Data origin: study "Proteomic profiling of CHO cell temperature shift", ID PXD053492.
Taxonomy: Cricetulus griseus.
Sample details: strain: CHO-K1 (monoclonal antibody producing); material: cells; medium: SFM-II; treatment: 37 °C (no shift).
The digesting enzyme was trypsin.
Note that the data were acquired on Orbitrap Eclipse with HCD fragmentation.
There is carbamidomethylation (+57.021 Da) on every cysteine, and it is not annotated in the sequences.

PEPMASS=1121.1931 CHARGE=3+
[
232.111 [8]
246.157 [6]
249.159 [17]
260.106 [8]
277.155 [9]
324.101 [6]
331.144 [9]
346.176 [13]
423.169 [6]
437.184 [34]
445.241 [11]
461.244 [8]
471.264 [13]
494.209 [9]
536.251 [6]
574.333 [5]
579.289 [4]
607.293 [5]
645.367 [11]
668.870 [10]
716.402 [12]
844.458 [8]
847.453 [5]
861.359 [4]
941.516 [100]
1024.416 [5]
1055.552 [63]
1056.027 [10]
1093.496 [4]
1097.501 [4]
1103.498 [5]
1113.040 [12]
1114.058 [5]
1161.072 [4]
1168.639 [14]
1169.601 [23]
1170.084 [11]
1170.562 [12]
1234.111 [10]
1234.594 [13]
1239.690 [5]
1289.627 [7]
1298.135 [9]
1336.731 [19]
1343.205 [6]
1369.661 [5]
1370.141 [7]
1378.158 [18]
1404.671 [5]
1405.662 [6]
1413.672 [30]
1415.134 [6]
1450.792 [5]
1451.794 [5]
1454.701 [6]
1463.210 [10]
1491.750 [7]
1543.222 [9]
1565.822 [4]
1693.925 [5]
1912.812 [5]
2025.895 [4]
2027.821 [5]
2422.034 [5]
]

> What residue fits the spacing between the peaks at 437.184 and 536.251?
The difference is 99.067, which corresponds to valine (V), residue mass 99.068.

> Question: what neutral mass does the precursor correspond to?
Subtract 1.00728 from the m/z and multiply the result by 3: 3360.557 Da.

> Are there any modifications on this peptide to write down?
No reportable modification.

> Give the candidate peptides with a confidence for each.
IYCVACQELDSDVDKDNPALNPQAALSQAR
Estimated probability: 0.99

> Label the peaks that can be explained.
| m/z | ion |
|---|---|
| 232.11 | internal CV-CO |
| 246.16 | y2 |
| 249.16 | a2 |
| 260.11 | internal CV |
| 277.16 | b2 |
| 324.10 | internal YC |
| 331.14 | internal CVA |
| 423.17 | internal YCV |
| 437.18 | b3 |
| 461.24 | y4 |
| 471.26 | y9++ |
| 494.21 | internal YCVA |
| 536.25 | b4 |
| 574.33 | y5 |
| 607.29 | b5 |
| 645.37 | y6 |
| 668.87 | y13++ |
| 716.40 | y7 |
| 844.46 | y8 |
| 847.45 | y16++ |
| 941.52 | y9 |
| 1024.42 | b8 |
| 1055.55 | y10 |
| 1113.04 | y21++ |
| 1161.07 | y22-NH3++ |
| 1168.64 | y11 |
| 1169.60 | y22++ |
| 1234.11 | y23++ |
| 1239.69 | y12 |
| 1289.63 | y24-NH3++ |
| 1298.14 | y24++ |
| 1336.73 | y13 |
| 1369.66 | y25-NH3++ |
| 1378.16 | y25++ |
| 1404.67 | y26-H2O++ |
| 1413.67 | y26++ |
| 1450.79 | y14 |
| 1451.79 | y14 M+1 |
| 1454.70 | y27-NH3++ |
| 1463.21 | y27++ |
| 1543.22 | y28++ |
| 1565.82 | y15 |
| 1693.93 | y16 |

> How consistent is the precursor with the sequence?
Calc. m/z 1121.1978, error -4.2 ppm.

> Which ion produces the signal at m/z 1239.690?
The peak at m/z 1239.690 is y12: the last 12 residues (ALNPQAALSQAR), charge 1+.

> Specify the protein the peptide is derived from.
Protein ZNRD2 (Znrd2, G3IGT5), residues 68 to 97.